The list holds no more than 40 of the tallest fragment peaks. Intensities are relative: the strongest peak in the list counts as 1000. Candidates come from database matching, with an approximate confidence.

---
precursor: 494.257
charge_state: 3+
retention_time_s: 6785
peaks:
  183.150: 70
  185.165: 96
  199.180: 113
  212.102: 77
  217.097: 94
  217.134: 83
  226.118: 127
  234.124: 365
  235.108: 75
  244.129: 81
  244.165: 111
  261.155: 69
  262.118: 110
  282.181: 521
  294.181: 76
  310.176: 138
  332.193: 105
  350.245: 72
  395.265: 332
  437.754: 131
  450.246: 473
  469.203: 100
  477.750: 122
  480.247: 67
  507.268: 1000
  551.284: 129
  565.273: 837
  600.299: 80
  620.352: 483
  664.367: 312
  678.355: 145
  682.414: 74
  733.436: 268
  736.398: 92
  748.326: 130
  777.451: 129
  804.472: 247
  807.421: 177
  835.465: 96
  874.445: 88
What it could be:
* NFGDDKAIIGGFAR - 90%
Calculated mass: 1479.7470 Da | Matched intensity: 39% | Bond coverage: 6 of 13 | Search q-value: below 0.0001 | From protein: Acetyl-coenzyme A carboxylase carboxyl transferase subunit alpha (accA, Q8KG09) | Position in protein: 100-113 | Taxon: Chlorobaculum tepidum | Measured neutral mass: 1479.749 Da | Order not shown by the fragments: N1-F2, G3-K6, G11-R14
Interpreted peaks: 234.124 = a2, 262.118 = b2, 450.246 = y4, 507.268 = y5, 620.352 = y6, 733.436 = y7, 748.326 = b7, 804.472 = y8
Probable co-eluting peptide: NPLLADAFK, 2+, precursor 494.78. Ions: 212.102 = b2, 294.181 = y2, 480.247 = y4, 551.284 = y5, 664.367 = y6, 777.451 = y7

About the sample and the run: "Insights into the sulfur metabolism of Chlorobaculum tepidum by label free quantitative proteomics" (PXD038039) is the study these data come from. Sample species: Chlorobaculum tepidum TLS. Conditions of this sample: material: whole cell lysate; time: 40 hours post incubation. The digesting enzyme was trypsin. Fragmentation mode: HCD.